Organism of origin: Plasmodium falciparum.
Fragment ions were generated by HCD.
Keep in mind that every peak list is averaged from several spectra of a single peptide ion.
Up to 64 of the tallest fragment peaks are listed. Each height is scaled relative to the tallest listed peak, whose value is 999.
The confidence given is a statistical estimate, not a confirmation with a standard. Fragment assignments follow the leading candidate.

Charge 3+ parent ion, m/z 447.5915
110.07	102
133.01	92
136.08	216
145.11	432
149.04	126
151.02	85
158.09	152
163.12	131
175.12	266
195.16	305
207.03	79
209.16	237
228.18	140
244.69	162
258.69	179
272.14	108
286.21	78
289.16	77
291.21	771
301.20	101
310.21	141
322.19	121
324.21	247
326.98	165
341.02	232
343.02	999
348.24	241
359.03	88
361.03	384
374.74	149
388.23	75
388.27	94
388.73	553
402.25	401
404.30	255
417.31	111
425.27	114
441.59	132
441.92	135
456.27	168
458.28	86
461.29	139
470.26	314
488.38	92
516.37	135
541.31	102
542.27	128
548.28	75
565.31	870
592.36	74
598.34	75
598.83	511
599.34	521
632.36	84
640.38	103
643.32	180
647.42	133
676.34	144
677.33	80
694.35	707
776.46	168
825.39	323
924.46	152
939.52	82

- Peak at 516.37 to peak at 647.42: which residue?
  Delta = 131.05; match: methionine (M) (residue mass 131.04).

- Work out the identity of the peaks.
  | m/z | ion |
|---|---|
| 136.08 | Imm-Y |
| 145.11 | tag ion |
| 158.09 | y1-NH3 |
| 175.12 | y1 |
| 209.16 | b1++ |
| 258.69 | b2++ |
| 272.14 | y2-NH3 |
| 289.16 | y2 |
| 324.21 | b3++ |
| 388.73 | b4++ |
| 402.25 | y3 |
| 417.31 | b1 |
| 441.59 | precursor-H2O+++ |
| 441.92 | precursor-NH3+++ |
| 470.26 | b5++ |
| 488.38 | a2 |
| 516.37 | b2 |
| 548.28 | y4-NH3 |
| 565.31 | y4 |
| 647.42 | b3 |
| 676.34 | y5-H2O |
| 677.33 | y5-NH3 |
| 694.35 | y5 |
| 776.46 | b4 |
| 825.39 | y6 |
| 924.46 | y7 |
| 939.52 | b5 |

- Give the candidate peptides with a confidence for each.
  {"[iTRAQ4plex]-K[iTRAQ4plex]VMEYINR": "99%"}

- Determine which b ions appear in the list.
  b1, b2, b3, b4 and b5.

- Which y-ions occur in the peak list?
  y1, y2, y3, y4, y5, y6 and y7.